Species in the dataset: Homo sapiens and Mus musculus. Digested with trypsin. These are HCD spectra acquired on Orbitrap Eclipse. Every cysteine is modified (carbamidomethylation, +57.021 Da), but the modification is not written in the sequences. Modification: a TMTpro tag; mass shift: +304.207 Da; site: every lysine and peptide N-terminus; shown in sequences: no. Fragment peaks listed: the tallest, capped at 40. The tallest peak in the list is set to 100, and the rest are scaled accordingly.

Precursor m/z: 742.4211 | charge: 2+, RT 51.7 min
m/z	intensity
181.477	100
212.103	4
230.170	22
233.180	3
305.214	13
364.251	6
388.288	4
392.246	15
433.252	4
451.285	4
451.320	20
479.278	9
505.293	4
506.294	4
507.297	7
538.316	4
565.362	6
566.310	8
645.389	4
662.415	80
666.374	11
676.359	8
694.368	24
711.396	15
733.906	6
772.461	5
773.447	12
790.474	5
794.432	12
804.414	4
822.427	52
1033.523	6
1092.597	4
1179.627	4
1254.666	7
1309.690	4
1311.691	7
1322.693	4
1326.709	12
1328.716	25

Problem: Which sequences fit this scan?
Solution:
1. SSSQQPNK (0.99)

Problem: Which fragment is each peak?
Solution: 212.103 (int. PN) | 305.214 (tag ion) | 364.251 (a1) | 392.246 (b1) | 451.285 (a2) | 451.320 (y1) | 479.278 (b2) | 538.316 (a3) | 565.362 (y2) | 566.310 (b3) | 645.389 (y3-17) | 662.415 (y3) | 666.374 (a4) | 676.359 (b4-18) | 694.368 (b4) | 733.906 (parent-17^2) | 772.461 (y4-18) | 773.447 (y4-17) | 790.474 (y4) | 794.432 (a5) | 804.414 (b5-18) | 822.427 (b5) | 1033.523 (b7) | 1092.597 (y7)